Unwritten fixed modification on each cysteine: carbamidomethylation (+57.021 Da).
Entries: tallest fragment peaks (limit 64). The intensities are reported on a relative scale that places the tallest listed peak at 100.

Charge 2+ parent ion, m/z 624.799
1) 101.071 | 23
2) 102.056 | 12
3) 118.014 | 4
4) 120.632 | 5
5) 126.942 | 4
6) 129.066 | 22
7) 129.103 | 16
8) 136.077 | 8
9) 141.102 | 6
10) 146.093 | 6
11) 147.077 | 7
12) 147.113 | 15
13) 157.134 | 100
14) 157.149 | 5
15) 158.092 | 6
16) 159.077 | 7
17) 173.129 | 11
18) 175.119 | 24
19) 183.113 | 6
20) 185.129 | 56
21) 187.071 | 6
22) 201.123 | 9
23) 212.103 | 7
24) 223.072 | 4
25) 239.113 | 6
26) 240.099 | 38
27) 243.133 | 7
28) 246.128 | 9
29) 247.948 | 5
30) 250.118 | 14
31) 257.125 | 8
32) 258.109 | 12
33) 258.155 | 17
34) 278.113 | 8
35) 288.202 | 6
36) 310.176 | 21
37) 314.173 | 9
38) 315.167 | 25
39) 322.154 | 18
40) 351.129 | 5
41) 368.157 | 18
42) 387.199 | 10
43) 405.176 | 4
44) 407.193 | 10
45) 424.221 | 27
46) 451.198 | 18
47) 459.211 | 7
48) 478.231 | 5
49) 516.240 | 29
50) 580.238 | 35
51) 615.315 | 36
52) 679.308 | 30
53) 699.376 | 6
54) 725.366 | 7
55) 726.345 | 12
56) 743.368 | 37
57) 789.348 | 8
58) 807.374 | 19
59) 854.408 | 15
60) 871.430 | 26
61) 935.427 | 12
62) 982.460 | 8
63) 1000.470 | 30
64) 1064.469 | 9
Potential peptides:
- ALEQQVEEM[Oxidation]R (confident)
Theoretical neutral mass: 1247.5816 Da
Bond coverage: 8 of 9
Source protein: Myosin-10 (MYH10, P35580)
Taxon: Homo sapiens
Measured neutral mass: 1247.583 Da
Identified fragments:
1) 101.071 | 23 = imm Q
2) 102.056 | 12 = imm E
3) 118.014 | 4 = unknown
4) 120.632 | 5 = unknown
5) 126.942 | 4 = unknown
6) 129.066 | 22 = unknown
7) 129.103 | 16 = unknown
8) 136.077 | 8 = unknown
9) 141.102 | 6 = unknown
10) 146.093 | 6 = unknown
11) 147.077 | 7 = unknown
12) 147.113 | 15 = unknown
13) 157.134 | 100 = a(2)
14) 157.149 | 5 = unknown
15) 158.092 | 6 = y(1)-NH3
16) 159.077 | 7 = unknown
17) 173.129 | 11 = unknown
18) 175.119 | 24 = y(1)
19) 183.113 | 6 = unknown
20) 185.129 | 56 = b(2)
21) 187.071 | 6 = unknown
22) 201.123 | 9 = unknown
23) 212.103 | 7 = unknown
24) 223.072 | 4 = unknown
25) 239.113 | 6 = unknown
26) 240.099 | 38 = unknown
27) 243.133 | 7 = unknown
28) 246.128 | 9 = unknown
29) 247.948 | 5 = unknown
30) 250.118 | 14 = unknown
31) 257.125 | 8 = unknown
32) 258.109 | 12 = unknown
33) 258.155 | 17 = y(2)-CH4SO
34) 278.113 | 8 = unknown
35) 288.202 | 6 = unknown
36) 310.176 | 21 = unknown
37) 314.173 | 9 = b(3)
38) 315.167 | 25 = unknown
39) 322.154 | 18 = y(2)
40) 351.129 | 5 = unknown
41) 368.157 | 18 = unknown
42) 387.199 | 10 = y(3)-CH4SO
43) 405.176 | 4 = unknown
44) 407.193 | 10 = unknown
45) 424.221 | 27 = b(4)-H2O
46) 451.198 | 18 = y(3)
47) 459.211 | 7 = y(7)-H2O(2+)
48) 478.231 | 5 = unknown
49) 516.240 | 29 = y(4)-CH4SO
50) 580.238 | 35 = y(4)
51) 615.315 | 36 = y(5)-CH4SO
52) 679.308 | 30 = y(5)
53) 699.376 | 6 = unknown
54) 725.366 | 7 = unknown
55) 726.345 | 12 = unknown
56) 743.368 | 37 = y(6)-CH4SO
57) 789.348 | 8 = unknown
58) 807.374 | 19 = y(6)
59) 854.408 | 15 = unknown
60) 871.430 | 26 = y(7)-CH4SO
61) 935.427 | 12 = y(7)
62) 982.460 | 8 = unknown
63) 1000.470 | 30 = y(8)-CH4SO
64) 1064.469 | 9 = y(8)

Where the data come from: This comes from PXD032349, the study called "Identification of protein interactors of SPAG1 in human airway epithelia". The sample under study is from Homo sapiens. Digestion enzyme: trypsin. Instrument: Q Exactive HF (fragmentation by HCD).